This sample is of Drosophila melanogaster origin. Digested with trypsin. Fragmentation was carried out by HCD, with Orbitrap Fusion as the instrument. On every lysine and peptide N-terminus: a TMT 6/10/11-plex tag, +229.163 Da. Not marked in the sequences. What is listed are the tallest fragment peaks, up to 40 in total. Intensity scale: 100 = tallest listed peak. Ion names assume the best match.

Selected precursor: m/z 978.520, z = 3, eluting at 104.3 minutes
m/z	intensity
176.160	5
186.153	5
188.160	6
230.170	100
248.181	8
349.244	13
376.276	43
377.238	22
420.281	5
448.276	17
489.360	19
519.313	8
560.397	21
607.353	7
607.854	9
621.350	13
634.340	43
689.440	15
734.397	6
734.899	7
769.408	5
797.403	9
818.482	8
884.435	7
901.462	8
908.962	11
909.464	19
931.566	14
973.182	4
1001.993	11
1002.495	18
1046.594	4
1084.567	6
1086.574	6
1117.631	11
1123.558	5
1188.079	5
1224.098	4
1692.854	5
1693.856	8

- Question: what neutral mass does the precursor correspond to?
  In daltons, 2932.538, from (m/z − 1.00728) × 3.

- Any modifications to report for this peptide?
  No, there is none to report.

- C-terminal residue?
  Lysine, written K.

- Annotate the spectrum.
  {"y1 +K": 376.276, "y2 +L": 489.360, "y3 +A": 560.397, "y4 +E": 689.440, "y5 +E": 818.482, "y6 +L": 931.566, "y7 +D": 1046.594, "y8 +A": 1117.631, "y13": 1692.854, "b1 +F": 377.238, "b2 +A": 448.276, "b3 +A": 519.313, "b4 +D": 634.340, "b5 +Y": 797.403, "b6 +S": 884.435, "b7^2 +K": 621.350, "b9^2 +PE": 734.397, "b12^2 +SFD": 908.962, "b14^2 +AD": 1001.993, "b10-NH3^2": 769.408, "a1": 349.244, "a2": 420.281, "whole tag": 230.170, "b9^2+i": 734.899, "b12^2+i": 909.464, "b14^2+i": 1002.495, "y13+i": 1693.856}

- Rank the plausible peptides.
  1) FAADYSKPESFDADLEEALK: 99%

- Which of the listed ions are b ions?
  b1, b2, b3, b4, b5, b6, b7, b9, b12 and b14.

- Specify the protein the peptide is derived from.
  Epidermal growth factor receptor pathway substrate clone 15, isoform A (Eps-15, Q9W111), residues 1228 to 1247.

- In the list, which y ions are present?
  y1, y2, y3, y4, y5, y6, y7, y8 and y13.